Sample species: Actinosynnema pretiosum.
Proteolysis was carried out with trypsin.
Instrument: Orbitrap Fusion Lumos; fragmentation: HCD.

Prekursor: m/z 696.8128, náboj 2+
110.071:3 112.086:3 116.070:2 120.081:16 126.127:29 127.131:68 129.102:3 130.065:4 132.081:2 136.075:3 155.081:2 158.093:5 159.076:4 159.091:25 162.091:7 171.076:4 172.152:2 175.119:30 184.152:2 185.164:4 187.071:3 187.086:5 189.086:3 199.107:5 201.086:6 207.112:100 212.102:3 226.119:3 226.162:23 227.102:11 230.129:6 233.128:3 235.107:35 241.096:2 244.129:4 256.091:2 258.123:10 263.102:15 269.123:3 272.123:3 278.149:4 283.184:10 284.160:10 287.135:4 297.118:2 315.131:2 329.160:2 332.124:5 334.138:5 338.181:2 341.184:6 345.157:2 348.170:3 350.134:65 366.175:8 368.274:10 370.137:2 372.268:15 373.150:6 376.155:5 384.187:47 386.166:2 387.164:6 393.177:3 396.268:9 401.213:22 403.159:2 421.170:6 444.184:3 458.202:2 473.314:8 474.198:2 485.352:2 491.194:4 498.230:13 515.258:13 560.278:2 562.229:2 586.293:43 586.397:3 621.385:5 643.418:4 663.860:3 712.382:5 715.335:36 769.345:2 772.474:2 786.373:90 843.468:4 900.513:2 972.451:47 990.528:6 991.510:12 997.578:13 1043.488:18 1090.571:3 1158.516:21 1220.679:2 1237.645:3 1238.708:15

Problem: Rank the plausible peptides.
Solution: SFDAWAEANPER (prob. 0.99)

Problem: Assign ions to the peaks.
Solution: y1 175.119; y3 401.213; y4 515.258; y5 586.293; y6 715.335; y7 786.373; y8 972.451; y9 1043.488; y10 1158.516; b2 235.107; b3 350.134; b4 421.170; y1-NH3 158.093; y2-NH3 287.135; y3-NH3 384.187; y4-NH3 498.230; y7-NH3 769.345; b3-H2O 332.124; b4-H2O 403.159; a2 207.112; a4 393.177; internal-DA-CO 159.076; internal-DA 187.071; internal-PE-CO 199.107; internal-AE 201.086; internal-NP 212.102; internal-PE 227.102; internal-AW-CO 230.129; internal-AW 258.123; internal-FD 263.102; internal-AEA 272.123; internal-EAN-H2O 297.118; internal-EAN 315.131; internal-AWA 329.160; internal-FDA 334.138; internal-DAW 373.150; internal-AEAN 386.166; internal-WAE 387.164; internal-DAWA 444.184; internal-AWAE 458.202; imm(R-NH3) 112.086; imm(F) 120.081; imm(W) 159.091

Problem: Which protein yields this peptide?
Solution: Transketolase (KCV87_29525, A0AA45R7L6), residues 334 to 345.

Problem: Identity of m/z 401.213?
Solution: The identity of the m/z 401.213 peak is y3: the last 3 residues (PER), charge 1+.